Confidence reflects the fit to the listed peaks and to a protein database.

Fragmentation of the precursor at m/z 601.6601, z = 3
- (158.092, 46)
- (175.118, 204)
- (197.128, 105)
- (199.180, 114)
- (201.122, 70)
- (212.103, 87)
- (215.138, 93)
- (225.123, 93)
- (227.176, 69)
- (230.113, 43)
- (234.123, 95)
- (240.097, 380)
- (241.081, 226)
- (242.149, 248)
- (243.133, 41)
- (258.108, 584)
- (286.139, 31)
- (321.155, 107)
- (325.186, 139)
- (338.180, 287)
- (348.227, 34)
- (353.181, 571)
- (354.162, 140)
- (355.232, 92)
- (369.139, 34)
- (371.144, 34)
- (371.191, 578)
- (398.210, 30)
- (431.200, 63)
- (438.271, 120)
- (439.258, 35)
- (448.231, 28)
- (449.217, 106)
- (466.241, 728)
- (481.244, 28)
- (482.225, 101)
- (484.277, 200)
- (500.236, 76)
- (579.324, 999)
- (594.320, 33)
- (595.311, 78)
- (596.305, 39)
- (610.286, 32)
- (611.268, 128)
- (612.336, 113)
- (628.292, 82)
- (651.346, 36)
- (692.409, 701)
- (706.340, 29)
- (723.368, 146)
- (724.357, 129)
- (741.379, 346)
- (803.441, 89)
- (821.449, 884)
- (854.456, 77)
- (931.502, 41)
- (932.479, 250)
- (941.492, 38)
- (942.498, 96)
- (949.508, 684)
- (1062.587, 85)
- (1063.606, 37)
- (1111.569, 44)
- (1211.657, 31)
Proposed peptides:
#1 EQLIQELQELLQYR | high, 99%
Modifications: none
Molecular formula: C80H131N21O26
Calculated monoisotopic mass: 1801.9574 Da
Precursor mass error: +0.6 ppm
Explained intensity: 87%
Cleavages seen: 12 of 13
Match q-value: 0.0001
Residues the ladder does not order: E1-Q2
Fragment matches:
- (158.092, 46) (y1-NH3)
- (175.118, 204) (y1)
- (197.128, 105) (?)
- (199.180, 114) (LI-CO internal)
- (201.122, 70) (?)
- (212.103, 87) (?)
- (215.138, 93) (EL-CO internal)
- (225.123, 93) (EL-H2O internal)
- (227.176, 69) (LI internal)
- (230.113, 43) (a2)
- (234.123, 95) (?)
- (240.097, 380) (b2-H2O)
- (241.081, 226) (b2-NH3)
- (242.149, 248) (QL internal)
- (243.133, 41) (EL internal)
- (258.108, 584) (b2)
- (286.139, 31) (?)
- (321.155, 107) (y2-NH3)
- (325.186, 139) (?)
- (338.180, 287) (y2)
- (348.227, 34) (?)
- (353.181, 571) (b3-H2O)
- (354.162, 140) (b3-NH3)
- (355.232, 92) (QLI internal)
- (369.139, 34) (?)
- (371.144, 34) (?)
- (371.191, 578) (b3)
- (398.210, 30) (?)
- (431.200, 63) (?)
- (438.271, 120) (?)
- (439.258, 35) (?)
- (448.231, 28) (y3-H2O)
- (449.217, 106) (y3-NH3)
- (466.241, 728) (y3)
- (481.244, 28) (?)
- (482.225, 101) (?)
- (484.277, 200) (b4)
- (500.236, 76) (ELQE internal)
- (579.324, 999) (y4)
- (594.320, 33) (b5-H2O)
- (595.311, 78) (b5-NH3)
- (596.305, 39) (?)
- (610.286, 32) (?)
- (611.268, 128) (?)
- (612.336, 113) (b5)
- (628.292, 82) (?)
- (651.346, 36) (y10-H2O 2+)
- (692.409, 701) (y5)
- (706.340, 29) (?)
- (723.368, 146) (b6-H2O)
- (724.357, 129) (b6-NH3)
- (741.379, 346) (b6)
- (803.441, 89) (y6-H2O)
- (821.449, 884) (y6)
- (854.456, 77) (b7)
- (931.502, 41) (y7-H2O)
- (932.479, 250) (y7-NH3)
- (941.492, 38) (?)
- (942.498, 96) (?)
- (949.508, 684) (y7)
- (1062.587, 85) (y8)
- (1063.606, 37) (?)
- (1111.569, 44) (b9)
- (1211.657, 31) (?)

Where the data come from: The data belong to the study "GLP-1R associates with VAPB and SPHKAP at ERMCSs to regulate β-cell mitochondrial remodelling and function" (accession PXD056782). Species sampled: Rattus norvegicus. Sample details: material: beta cell line (insulinoma cells); extract: anti-FLAG co-immunoprecipitate, on-bead tryptic digest. The proteins had been digested by trypsin. MS instrument: Q Exactive | fragmentation: HCD.